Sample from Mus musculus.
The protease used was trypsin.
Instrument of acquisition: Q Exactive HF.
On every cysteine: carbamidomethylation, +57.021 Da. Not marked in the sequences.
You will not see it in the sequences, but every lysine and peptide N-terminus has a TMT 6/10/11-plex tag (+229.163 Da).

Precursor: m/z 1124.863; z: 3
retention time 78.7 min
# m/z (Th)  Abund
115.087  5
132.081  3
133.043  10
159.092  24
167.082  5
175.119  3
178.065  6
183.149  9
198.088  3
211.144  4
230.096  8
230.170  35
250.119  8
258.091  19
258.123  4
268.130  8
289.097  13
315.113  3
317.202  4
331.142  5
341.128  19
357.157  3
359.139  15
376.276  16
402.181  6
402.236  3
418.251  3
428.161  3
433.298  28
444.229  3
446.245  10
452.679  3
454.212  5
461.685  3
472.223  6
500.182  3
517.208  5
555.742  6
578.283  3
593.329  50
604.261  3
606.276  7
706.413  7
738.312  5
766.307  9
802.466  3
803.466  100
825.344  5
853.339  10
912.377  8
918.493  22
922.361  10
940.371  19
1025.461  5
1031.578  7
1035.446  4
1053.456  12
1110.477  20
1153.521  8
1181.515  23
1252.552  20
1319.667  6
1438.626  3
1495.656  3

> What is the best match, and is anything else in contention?
SECCSSLGAAWGSPCTICQLDPICGK - 99%

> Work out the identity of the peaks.
803.466: y5
593.329: y3
230.170: tag ion
433.298: y2
159.092: W immonium
1181.515: b9
918.493: y6
1110.477: b8
1252.552: b10
341.128: int PCT-H2O
940.371: b6
258.091: int PC
376.276: y1
359.139: int PCT
289.097: int CQ
1053.456: b7
853.339: b5
922.361: b6-H2O
446.245: b2
133.043: C(cam) immonium
183.149: int PI-CO
766.307: b4
1153.521: a9
230.096: int PC-CO
912.377: a6
1031.578: y7
606.276: b3
706.413: y4
1319.667: y9
402.181: int ICQ
472.223: int PCTI
1025.461: a7
517.208: int CQLD
825.344: a5
738.312: a4
331.142: int WGS
1035.446: b7-H2O
317.202: b1
258.123: int AW
211.144: int PI
1438.626: b11
1495.656: b12
418.251: a2
578.283: a3
402.236: y5++

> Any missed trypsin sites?
None.